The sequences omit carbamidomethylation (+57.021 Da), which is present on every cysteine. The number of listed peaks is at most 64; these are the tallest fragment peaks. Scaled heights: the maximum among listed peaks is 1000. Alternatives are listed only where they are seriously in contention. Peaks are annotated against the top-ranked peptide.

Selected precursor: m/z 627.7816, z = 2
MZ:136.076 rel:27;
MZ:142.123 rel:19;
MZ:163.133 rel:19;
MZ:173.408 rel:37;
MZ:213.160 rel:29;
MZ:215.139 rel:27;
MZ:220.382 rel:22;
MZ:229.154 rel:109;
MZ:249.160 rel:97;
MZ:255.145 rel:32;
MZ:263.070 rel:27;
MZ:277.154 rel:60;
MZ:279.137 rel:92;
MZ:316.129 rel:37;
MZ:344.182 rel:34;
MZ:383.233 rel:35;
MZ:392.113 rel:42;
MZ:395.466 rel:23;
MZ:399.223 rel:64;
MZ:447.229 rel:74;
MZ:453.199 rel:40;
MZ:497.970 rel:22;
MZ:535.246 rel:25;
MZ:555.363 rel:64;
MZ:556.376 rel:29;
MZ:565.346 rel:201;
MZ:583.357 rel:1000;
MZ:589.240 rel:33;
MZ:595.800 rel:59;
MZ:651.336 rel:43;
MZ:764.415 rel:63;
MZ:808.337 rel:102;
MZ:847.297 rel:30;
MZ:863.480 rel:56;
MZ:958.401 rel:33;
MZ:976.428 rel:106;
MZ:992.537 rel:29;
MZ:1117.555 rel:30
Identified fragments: 279.14: y2, 447.23: y4, 277.15: b2, 535.25: b4, 808.34: b7, 976.43: b9, 215.14: y2-CH4SO, 383.23: y4-CH4SO, 249.16: a2, 136.08: Y immonium
Candidate: LYEETGDPAM[Oxidation]L
Confidence: 0.70

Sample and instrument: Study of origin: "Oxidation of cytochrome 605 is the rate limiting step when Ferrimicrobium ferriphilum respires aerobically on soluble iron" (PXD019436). Derived from Ferrimicrobium acidiphilum DSM 19497. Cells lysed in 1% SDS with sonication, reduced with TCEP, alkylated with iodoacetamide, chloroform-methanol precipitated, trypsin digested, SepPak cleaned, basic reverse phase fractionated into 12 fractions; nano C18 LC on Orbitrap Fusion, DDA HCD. Conditions of this sample: strain: DSM 19497; material: cells. Enzyme: trypsin. Acquisition: HCD on Orbitrap Fusion.